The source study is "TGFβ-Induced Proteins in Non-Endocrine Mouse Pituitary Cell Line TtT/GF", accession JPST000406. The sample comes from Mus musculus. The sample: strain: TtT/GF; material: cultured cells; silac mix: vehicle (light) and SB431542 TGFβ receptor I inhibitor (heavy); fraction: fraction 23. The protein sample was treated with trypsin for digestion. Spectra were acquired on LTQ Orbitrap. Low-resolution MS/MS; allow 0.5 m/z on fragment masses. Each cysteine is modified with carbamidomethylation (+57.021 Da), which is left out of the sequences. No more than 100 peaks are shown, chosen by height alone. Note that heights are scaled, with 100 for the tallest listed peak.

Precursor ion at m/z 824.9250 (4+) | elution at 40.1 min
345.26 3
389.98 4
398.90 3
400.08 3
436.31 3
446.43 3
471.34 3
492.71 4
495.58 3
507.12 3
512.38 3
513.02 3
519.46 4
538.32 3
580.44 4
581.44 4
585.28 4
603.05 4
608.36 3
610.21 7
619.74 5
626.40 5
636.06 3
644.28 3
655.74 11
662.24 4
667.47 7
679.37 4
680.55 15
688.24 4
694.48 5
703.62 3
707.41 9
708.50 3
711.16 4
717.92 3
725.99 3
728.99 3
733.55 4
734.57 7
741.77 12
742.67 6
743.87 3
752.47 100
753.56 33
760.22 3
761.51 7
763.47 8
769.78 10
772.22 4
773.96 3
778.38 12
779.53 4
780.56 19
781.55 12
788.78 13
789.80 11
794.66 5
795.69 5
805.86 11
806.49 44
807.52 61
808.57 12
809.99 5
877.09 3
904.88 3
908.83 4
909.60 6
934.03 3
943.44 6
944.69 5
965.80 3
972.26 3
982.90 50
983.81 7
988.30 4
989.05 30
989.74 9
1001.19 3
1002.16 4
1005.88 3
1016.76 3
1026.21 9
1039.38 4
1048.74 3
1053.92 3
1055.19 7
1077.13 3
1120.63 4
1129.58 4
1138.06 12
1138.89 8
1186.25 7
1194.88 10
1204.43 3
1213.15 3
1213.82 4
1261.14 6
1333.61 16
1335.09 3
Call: GFQPSR(+6)PTAQQEPDGK(+6)PASSPVIMASQTTHK(+6) (prob. 99%)
Mods: a heavy SILAC label on R6, a heavy SILAC label on K16 and a heavy SILAC label on K31
Theoretical neutral mass: 3295.6754 Da
Mass error: -1.4 ppm
Explained intensity: 26%
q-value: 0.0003
From protein: Coatomer subunit beta' (Copb2, O55029)
Precursor neutral mass: 3295.671 Da
Assigned peaks:
  807.52 y23+++
  982.90 y19++
  989.05 y28+++
  1333.61 b12
  1138.06 b22++
  778.38 y7
  655.74 y19+++
  1194.88 b23++
  707.41 y6
  779.53 y7 M+1
  679.37 b6
  708.50 y6 M+1